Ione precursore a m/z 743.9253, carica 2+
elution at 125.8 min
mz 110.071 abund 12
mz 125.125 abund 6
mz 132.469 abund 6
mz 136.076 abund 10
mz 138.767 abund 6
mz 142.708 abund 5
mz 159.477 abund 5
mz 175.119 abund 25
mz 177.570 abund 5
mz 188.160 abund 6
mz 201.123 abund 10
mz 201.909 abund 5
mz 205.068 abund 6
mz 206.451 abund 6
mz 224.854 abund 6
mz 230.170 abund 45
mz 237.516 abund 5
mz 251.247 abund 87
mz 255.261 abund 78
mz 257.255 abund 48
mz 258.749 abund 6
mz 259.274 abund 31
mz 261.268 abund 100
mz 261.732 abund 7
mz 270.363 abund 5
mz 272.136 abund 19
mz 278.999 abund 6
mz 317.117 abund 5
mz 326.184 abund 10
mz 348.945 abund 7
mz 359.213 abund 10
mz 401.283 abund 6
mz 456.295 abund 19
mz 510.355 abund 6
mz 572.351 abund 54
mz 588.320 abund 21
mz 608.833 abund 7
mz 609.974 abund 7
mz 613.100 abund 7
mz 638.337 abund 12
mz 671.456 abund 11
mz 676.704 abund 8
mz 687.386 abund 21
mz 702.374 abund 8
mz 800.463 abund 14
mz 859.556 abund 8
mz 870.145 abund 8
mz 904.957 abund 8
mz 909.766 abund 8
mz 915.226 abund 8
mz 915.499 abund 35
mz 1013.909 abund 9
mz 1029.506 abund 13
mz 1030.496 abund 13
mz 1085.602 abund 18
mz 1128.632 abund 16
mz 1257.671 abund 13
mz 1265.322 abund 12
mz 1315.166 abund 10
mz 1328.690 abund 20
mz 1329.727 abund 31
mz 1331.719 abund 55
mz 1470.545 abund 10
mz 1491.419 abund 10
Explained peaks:
| m/z | ion |
|---|---|
| 175.12 | y1 |
| 230.17 | cleaved tag |
| 272.14 | y2-NH3 |
| 359.21 | b1 |
| 572.35 | y5 |
| 588.32 | b4 |
| 687.39 | b5 |
| 800.46 | b6 |
| 915.50 | b7 |
| 1085.60 | b9 |
| 1128.63 | y11 |
Hits:
  [TMT6plex]-EGATVIDIGINR: 99%
Formula: C61[13C]4H112N17[15N]O21 | Theoretical neutral mass: 1485.8354 Da | Precursor error: +0.4 ppm | Bonds covered: 7 of 11 | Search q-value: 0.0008 | Protein's organism: Mytilus galloprovincialis | Observed mass: 1485.836 Da

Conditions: The sample under study is from Mytilus galloprovincialis. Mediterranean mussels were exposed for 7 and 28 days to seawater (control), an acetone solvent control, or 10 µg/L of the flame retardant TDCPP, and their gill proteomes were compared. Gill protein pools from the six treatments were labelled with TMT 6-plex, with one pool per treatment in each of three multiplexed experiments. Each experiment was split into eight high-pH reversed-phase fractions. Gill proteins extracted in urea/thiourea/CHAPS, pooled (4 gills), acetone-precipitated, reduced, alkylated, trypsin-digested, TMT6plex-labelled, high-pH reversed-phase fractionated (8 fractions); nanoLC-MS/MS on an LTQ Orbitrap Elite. Sample conditions: run type: fraction series; material: gills; mixed conditions: control, solvent control (acetone) and TDCPP 10 µg/L at 7 and 28 days; extract: high pH reversed-phase peptide fraction; fraction: fraction 3. Proteolysis was carried out with trypsin. Spectra were acquired on LTQ Orbitrap Elite.